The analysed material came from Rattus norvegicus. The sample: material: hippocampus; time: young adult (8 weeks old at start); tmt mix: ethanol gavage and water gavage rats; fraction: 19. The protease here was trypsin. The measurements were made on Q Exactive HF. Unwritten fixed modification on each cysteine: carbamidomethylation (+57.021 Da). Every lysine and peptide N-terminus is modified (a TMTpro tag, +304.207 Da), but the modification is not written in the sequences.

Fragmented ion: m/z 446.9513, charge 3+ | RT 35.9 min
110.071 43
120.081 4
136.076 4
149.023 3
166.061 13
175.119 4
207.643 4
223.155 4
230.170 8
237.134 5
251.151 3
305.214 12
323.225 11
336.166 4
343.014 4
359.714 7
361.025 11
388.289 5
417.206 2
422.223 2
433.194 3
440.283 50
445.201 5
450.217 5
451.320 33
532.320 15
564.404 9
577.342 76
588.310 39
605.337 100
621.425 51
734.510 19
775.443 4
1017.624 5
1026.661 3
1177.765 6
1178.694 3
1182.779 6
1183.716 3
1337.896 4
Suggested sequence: GWGLVAK
Certainty: likely
Measured neutral mass: 1337.832 Da
Peak identities:
110.071 43 ?
120.081 4 ?
136.076 4 ?
149.023 3 ?
166.061 13 ?
175.119 4 ?
207.643 4 ?
223.155 4 ?
230.170 8 ?
237.134 5 ?
251.151 3 ?
305.214 12 intact tag
323.225 11 ?
336.166 4 ?
343.014 4 ?
359.714 7 ?
361.025 11 ?
388.289 5 ?
417.206 2 ?
422.223 2 ?
433.194 3 ?
440.283 50 ?
445.201 5 ?
450.217 5 ?
451.320 33 y1
532.320 15 ?
564.404 9 ?
577.342 76 a3
588.310 39 ?
605.337 100 b3
621.425 51 y3
734.510 19 y4
775.443 4 ?
1017.624 5 ?
1026.661 3 ?
1177.765 6 ?
1178.694 3 ?
1182.779 6 ?
1183.716 3 ?
1337.896 4 ?